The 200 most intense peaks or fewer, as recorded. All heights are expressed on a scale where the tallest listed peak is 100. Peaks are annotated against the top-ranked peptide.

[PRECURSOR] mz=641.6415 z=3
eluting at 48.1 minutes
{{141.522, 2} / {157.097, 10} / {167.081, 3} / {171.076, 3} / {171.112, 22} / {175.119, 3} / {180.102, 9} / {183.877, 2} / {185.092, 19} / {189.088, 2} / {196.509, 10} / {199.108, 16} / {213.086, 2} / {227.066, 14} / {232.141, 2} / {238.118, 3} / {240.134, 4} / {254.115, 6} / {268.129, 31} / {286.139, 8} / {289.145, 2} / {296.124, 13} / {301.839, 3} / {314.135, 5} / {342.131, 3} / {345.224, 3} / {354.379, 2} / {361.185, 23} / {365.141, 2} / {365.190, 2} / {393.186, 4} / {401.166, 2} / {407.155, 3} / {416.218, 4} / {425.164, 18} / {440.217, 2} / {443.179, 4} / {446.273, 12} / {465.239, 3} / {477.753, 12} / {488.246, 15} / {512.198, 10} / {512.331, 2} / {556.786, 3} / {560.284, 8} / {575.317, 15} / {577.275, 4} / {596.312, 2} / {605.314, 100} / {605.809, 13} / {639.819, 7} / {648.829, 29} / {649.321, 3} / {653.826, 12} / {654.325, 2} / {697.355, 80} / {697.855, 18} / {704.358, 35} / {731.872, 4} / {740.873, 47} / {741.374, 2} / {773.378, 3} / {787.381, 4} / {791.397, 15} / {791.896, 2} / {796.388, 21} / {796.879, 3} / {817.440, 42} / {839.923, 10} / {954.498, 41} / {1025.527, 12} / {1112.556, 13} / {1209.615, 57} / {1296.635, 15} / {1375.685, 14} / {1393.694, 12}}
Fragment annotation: y1 +R (175.12), y2 +G (232.14), y3 +L (345.22), y4 +T (446.27), y5 +E (575.32), y6 +E (704.36), y7 +L (817.44), y8 +H (954.50), y8++ (477.75), y9 +A (1025.53), y10 +S (1112.56), y10++ (556.79), y11 +P (1209.62), y11++ (605.31), y12 +S (1296.64), y12++ (648.83), y13 +P (1393.69), y13++ (697.36), y14++ +S (740.87), y15++ +T (791.40), y16++ +P (839.92), y16+++ (560.28), b3 +[Acetyl]-SDP (342.13), b4 +T (443.18), y11-H2O++ (596.31), y12-H2O++ (639.82), y13-H2O (1375.69), y14-H2O++ (731.87), b2-H2O (227.07), b4-H2O (425.16), b5-H2O (512.20), a3 (314.14), internal-SP-CO (157.10), internal-SP-H2O (167.08), internal-TS-H2O (171.08), internal-LG (171.11), internal-SP (185.09), internal-TS (189.09), internal-PT (199.11), internal-DP (213.09), internal-PTS-H2O (268.13), internal-PTS (286.14), internal-PSAH (393.19), internal-DPTS (401.17), internal-PSPSAH (577.28), y13++ iso1 (697.86), y14++ iso1 (741.37), y15++ iso1 (791.90)
Peptide matches:
1. [Acetyl]-SDPTSPSPSAHLEETLGR: 0.99
Molecular formula: C80H127N23O32; Precursor mass error: +0.5 ppm; Intensity explained: 82%; Cleavages seen: 16 of 17; Organism: Sordaria macrospora; Precursor neutral mass: 1921.903 Da

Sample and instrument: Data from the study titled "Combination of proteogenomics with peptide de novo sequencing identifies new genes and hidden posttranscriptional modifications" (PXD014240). organism=Sordaria macrospora. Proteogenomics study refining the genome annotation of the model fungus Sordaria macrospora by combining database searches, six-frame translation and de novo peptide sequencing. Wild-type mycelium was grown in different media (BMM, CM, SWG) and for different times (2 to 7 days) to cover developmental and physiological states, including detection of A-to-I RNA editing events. Sample details: strain: R19027 (wild type); genotype: wild type; genome: PRJNA391581; material: mycelium; time: 7 days; medium: BMM liquid medium; method: trypsin digestion, pH 8. The proteins were cleaved with trypsin.